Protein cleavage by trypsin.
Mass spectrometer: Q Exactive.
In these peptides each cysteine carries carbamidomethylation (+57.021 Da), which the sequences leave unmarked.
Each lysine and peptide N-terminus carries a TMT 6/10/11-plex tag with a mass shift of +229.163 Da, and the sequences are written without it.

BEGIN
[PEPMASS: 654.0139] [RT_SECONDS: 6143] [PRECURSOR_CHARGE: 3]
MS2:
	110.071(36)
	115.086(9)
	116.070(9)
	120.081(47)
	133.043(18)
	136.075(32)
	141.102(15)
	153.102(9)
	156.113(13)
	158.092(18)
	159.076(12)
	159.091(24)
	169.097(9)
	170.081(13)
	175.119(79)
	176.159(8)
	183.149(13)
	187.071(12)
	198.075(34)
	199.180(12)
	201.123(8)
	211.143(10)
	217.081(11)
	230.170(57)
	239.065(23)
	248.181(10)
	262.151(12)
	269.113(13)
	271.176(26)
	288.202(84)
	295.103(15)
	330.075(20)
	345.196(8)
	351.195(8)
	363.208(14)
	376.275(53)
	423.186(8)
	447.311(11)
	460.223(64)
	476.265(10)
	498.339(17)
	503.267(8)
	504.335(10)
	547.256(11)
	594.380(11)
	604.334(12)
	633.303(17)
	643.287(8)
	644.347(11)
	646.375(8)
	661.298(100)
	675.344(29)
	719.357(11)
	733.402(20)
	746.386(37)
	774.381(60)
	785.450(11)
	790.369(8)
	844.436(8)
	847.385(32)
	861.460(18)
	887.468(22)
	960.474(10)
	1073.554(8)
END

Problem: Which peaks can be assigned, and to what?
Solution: y(1) +R 175.12 | y(2) +L 288.20 | y(6) 675.34 | y(7) +D 790.37 | y(8) +G 847.39 | y(9) +L 960.47 | y(10) +L 1073.55 | b(1) +D 345.20 | b(2) +N[Deamidated] 460.22 | b(3) +S 547.26 | b(4) +N 661.30 | b(5) +I 774.38 | b(6) +I 887.47 | y(1)-NH3 158.09 | y(2)-NH3 271.18 | b(4)-H2O 643.29 | a(4) 633.30 | a(5) 746.39 | intact tag 230.17

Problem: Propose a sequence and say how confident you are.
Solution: DN[Deamidated]SNIILLGDSQGDLR
Est. probability: 0.99
Could also be: none

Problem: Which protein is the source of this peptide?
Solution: Cytosolic 5'-nucleotidase 3A (NT5C3A, Q9H0P0), residues 268 to 283.

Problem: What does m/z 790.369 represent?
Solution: That's y(7) at m/z 790.369, in other words the last 7 residues (DSQGDLR), charge 1+.

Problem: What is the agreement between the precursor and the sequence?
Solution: The deviation from the calculated m/z of 654.0110 is +4.4 ppm.

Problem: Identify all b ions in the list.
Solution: b1, b2, b3, b4, b5 and b6.